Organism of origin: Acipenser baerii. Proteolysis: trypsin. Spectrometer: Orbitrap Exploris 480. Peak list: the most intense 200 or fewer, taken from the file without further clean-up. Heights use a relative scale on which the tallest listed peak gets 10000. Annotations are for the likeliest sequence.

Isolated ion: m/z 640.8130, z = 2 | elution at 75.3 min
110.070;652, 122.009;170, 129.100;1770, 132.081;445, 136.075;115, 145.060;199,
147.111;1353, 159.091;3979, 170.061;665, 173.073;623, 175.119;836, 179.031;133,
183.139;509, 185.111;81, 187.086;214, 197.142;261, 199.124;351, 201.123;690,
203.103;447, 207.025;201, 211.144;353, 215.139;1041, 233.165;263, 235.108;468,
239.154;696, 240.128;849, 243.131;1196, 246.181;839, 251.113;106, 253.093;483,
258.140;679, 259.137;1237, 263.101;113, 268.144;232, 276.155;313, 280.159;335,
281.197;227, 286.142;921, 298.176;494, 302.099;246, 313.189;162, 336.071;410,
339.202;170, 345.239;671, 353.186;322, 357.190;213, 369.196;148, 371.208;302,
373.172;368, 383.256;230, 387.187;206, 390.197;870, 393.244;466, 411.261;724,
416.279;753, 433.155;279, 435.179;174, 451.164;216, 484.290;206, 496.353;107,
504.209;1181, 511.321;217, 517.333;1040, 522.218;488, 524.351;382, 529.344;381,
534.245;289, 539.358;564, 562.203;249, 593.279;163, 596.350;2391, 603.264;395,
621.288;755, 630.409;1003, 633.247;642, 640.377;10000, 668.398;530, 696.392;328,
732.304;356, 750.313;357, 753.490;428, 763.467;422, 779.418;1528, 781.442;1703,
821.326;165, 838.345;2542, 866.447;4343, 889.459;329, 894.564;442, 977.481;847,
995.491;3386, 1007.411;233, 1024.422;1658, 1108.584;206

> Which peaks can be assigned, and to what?
147.111 y1, 246.181 y2, 416.279 y4, 517.333 y5, 630.409 y6, 779.418 y7, 866.447 y8, 995.491 y9, 1108.584 y10, 286.142 b3, 977.481 y9-H2O, 145.060 a2, 258.140 a3, 451.164 int(SC[Methylthio]LT)

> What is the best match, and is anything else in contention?
GDIESC[Methylthio]LTAVVK
Reliability: 99%

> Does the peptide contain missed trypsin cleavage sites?
Zero.

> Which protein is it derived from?
Annexin (EOD39_7575, A0A444U6F4, Acipenser ruthenus), residues 249 to 260; it is shared, with other genes numbering 2.